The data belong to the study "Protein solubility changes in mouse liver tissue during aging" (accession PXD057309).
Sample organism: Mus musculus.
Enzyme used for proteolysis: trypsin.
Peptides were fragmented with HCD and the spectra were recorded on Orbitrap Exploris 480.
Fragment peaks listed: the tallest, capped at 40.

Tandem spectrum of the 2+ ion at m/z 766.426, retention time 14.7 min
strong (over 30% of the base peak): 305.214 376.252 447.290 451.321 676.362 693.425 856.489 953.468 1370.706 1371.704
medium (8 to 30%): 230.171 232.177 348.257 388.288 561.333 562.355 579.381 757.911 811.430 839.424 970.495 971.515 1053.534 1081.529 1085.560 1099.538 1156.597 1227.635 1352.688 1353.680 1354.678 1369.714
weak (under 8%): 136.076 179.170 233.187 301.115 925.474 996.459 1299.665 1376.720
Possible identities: {"[+304.2071]-AANDYNQK[+304.2071]": "99%"}
Modified residues: a TMTpro tag on the N-terminus and a TMTpro tag on K8 | Elemental formula: C54[13C]14H108N14[15N]4O21 | Calculated monoisotopic mass: 1530.8288 Da | Cleavages seen: 7 of 7 | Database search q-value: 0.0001 | Taxon: Mus musculus | Precursor neutral mass: 1530.837 Da
Interpreted peaks: {"451.321": "y1 +K[+304.2071]", "579.381": "y2 +Q", "693.425": "y3 +N", "856.489": "y4 +Y", "971.515": "y5 +D", "1085.560": "y6 +N", "1156.597": "y7 +A", "376.252": "b1 +[+304.2071]-A", "447.290": "b2 +A", "561.333": "b3 +N", "676.362": "b4 +D", "839.424": "b5 +Y", "953.468": "b6 +N", "1081.529": "b7 +Q", "562.355": "y2-NH3", "348.257": "a1", "811.430": "a5", "925.474": "a6", "1053.534": "a7", "757.911": "p-NH3++", "301.115": "internal AND", "136.076": "immonium Y", "305.214": "intact tag"}